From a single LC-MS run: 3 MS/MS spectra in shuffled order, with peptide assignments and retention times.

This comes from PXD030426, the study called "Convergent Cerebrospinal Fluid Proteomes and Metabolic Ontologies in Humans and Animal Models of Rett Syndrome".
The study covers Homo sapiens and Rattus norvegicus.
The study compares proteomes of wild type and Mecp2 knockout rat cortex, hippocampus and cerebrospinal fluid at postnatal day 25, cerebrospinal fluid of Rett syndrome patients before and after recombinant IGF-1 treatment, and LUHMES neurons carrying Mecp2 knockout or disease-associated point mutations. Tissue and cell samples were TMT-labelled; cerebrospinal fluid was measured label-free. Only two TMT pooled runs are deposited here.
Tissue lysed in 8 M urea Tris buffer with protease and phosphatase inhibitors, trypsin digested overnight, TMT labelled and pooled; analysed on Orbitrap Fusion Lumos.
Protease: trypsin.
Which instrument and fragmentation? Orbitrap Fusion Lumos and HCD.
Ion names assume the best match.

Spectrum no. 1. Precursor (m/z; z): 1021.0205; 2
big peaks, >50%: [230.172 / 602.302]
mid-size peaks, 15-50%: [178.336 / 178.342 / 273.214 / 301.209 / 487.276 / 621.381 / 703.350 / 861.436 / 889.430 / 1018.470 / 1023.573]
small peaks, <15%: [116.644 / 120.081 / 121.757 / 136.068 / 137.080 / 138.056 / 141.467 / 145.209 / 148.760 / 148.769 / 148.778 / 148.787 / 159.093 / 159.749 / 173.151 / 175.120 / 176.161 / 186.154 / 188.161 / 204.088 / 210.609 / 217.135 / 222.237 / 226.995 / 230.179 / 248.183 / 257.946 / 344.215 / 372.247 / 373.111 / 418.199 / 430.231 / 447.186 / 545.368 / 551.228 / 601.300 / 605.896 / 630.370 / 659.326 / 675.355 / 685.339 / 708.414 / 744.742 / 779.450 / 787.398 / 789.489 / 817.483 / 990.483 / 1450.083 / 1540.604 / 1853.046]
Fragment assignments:
m/z 120.081: immonium F
m/z 159.093: immonium W
m/z 230.172: cleaved tag
m/z 273.214: a1
m/z 301.209: b1
m/z 372.247: b2
m/z 487.276: b3
m/z 602.302: b4
m/z 621.381: y4
m/z 675.355: a5
m/z 685.339: b5-H2O
m/z 703.350: b5
m/z 708.414: y5
m/z 779.450: y6
m/z 817.483: internal-PFASGK[TMT6plex]
m/z 861.436: a6
m/z 889.430: b6
m/z 990.483: a7
m/z 1018.470: b7
m/z 1023.573: y8
Top hit: [TMT6plex]-AADDTWEPFASGK[TMT6plex]TS
Estimated confidence: almost certain, 99%
tR = 73.2 min

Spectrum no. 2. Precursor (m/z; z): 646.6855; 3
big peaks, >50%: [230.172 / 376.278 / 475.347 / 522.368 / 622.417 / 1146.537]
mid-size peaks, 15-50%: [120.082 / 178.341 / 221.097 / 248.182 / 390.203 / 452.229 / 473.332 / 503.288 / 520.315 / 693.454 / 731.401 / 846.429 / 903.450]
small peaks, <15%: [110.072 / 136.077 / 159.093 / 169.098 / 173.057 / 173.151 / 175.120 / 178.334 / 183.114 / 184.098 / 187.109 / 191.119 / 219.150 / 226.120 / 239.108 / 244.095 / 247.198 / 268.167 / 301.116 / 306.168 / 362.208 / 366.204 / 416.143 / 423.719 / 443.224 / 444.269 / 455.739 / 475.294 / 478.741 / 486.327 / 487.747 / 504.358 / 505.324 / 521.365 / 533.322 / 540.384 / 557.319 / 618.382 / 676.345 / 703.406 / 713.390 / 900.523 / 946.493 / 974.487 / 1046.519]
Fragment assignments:
m/z 120.082: immonium F
m/z 173.057: internal-DG
m/z 230.172: cleaved tag
m/z 244.095: internal-DGA
m/z 301.116: internal-DGAG
m/z 362.208: a1
m/z 366.204: b3 2+
m/z 376.278: y1
m/z 390.203: b1
m/z 423.719: b4 2+
m/z 443.224: b5-H2O 2+
m/z 452.229: b5 2+
m/z 475.294: a2
m/z 475.347: y2
m/z 478.741: b6-H2O 2+
m/z 487.747: b6 2+
m/z 503.288: b2
m/z 622.417: y3
m/z 693.454: y4
m/z 703.406: a3
m/z 713.390: b3-H2O
m/z 731.401: b3
m/z 846.429: b4
m/z 903.450: b5
m/z 946.493: a6
m/z 974.487: b6
m/z 1146.537: b8
Top hit: [TMT6plex]-C[Carbamidomethyl]LK[Succinyl]DGAGDVAFVK[TMT6plex]
Estimated confidence: highly likely, 90%
tR = 73.4 min

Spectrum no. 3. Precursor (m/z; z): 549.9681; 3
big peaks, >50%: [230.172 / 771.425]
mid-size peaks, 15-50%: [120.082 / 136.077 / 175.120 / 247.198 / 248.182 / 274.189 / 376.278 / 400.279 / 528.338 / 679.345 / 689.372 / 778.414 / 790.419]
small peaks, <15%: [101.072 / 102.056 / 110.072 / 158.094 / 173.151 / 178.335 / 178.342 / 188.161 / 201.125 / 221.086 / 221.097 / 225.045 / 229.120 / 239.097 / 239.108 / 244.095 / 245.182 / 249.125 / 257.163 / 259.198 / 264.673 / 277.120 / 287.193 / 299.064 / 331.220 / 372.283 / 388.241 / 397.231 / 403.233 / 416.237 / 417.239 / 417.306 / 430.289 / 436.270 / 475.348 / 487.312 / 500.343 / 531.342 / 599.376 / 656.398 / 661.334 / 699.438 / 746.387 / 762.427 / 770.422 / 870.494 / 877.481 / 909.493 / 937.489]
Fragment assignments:
m/z 101.072: immonium Q
m/z 102.056: immonium E
m/z 120.082: immonium F
m/z 158.094: y1-NH3
m/z 175.120: y1
m/z 201.125: internal-VE-CO
m/z 229.120: internal-VE
m/z 230.172: cleaved tag
m/z 244.095: internal-AGD
m/z 249.125: internal-EF-CO
m/z 257.163: y2-NH3
m/z 259.198: a1
m/z 274.189: y2
m/z 277.120: internal-EF
m/z 287.193: b1
m/z 372.283: a2
m/z 400.279: b2
m/z 403.233: y3
m/z 500.343: a3
m/z 528.338: b3
m/z 599.376: b4
m/z 656.398: b5
m/z 661.334: y5-H2O
m/z 679.345: y5
m/z 771.425: b6
m/z 778.414: y6
m/z 870.494: b7
m/z 877.481: y7
Top hit: [TMT6plex]-GLQAGDVVEFEVR
Estimated confidence: almost certain, 99%
tR = 76.3 min